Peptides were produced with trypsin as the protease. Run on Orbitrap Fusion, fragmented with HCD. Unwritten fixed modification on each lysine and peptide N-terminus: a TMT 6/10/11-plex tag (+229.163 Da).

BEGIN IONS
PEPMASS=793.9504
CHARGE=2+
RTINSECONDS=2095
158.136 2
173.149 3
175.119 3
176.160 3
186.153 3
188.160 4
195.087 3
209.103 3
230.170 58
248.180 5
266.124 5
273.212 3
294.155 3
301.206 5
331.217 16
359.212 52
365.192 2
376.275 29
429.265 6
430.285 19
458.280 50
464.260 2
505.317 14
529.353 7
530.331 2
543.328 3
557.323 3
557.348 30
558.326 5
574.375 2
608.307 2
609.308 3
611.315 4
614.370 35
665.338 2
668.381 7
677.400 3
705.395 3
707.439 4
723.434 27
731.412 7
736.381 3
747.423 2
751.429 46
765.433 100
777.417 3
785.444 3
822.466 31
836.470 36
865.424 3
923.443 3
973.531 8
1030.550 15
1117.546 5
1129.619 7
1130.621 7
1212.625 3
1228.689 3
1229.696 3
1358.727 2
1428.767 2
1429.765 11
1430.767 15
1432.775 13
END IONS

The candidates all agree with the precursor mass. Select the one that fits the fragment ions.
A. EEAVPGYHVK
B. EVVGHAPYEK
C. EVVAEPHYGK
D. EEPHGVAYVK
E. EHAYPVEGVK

EVVGHAPYEK, labeled B. How many b and y ions match? 3 for A, 15 for B, 7 for C, 3 for D and 4 for E.

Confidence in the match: very high, 99%
Matched peaks: internal GH 195.09, internal HA 209.10, whole tag 230.17, internal GHA 266.12, internal VGH 294.16, a1 331.22, b1 359.21, internal VGHA 365.19, y1 376.28, a2 430.29, b2 458.28, y2 505.32, a3 529.35, b3 557.35, b4 614.37, y3 668.38, a5 723.43, y4-H2O 747.42, b5 751.43, y4 765.43, b6 822.47, y5 836.47, y6 973.53, y7 1030.55, y8 1129.62, y8 isotope 1130.62, y9 1228.69, y9 isotope 1229.70